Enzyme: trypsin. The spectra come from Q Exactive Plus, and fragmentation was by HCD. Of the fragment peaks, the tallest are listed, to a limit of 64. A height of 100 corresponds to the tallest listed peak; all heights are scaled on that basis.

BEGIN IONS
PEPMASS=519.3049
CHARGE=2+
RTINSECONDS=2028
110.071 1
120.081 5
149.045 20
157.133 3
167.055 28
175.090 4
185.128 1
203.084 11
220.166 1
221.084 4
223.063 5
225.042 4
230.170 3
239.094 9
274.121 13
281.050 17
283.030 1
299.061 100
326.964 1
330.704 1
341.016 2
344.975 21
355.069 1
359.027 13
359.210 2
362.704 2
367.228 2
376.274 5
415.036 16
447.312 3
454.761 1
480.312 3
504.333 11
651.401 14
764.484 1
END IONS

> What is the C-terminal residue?
It is lysine (K).

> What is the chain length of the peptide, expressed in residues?
It has 8 residues.

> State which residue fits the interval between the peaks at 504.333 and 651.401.
gap=147.068; residue=phenylalanine (F); residue mass=147.068

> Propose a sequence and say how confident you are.
AMAIFGAK[+229.1629]
Est. probability: 99%

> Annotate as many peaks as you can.
376.274: y1
447.312: y2
504.333: y3
651.401: y4
764.484: y5
203.084: b2
274.121: b3
175.090: a2
120.081: immonium F
230.170: cleaved tag